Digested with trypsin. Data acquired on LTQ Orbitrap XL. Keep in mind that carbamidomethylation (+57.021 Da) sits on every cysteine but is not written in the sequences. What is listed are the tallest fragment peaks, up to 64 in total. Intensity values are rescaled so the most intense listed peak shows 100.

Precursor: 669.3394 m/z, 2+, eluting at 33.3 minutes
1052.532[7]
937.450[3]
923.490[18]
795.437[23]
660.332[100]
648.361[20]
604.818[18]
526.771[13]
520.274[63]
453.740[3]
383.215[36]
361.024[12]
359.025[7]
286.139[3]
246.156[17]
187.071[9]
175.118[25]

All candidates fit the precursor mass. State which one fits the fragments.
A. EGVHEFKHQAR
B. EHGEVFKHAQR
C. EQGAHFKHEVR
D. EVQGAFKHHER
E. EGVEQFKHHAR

E
Tally of matched b and y ions: 7 for A, 2 for B, 2 for C, 2 for D and 12 for E.

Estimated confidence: 99%
Interpreted peaks: 660.332: precursor-H2O 2+, 520.274: y4, 383.215: y3, 175.118: y1, 795.437: y6, 648.361: y5, 604.818: y10 2+, 923.490: y7, 246.156: y2, 526.771: y8 2+, 187.071: b2, 1052.532: y8, 937.450: b8-H2O, 286.139: b3, 453.740: y7-NH3 2+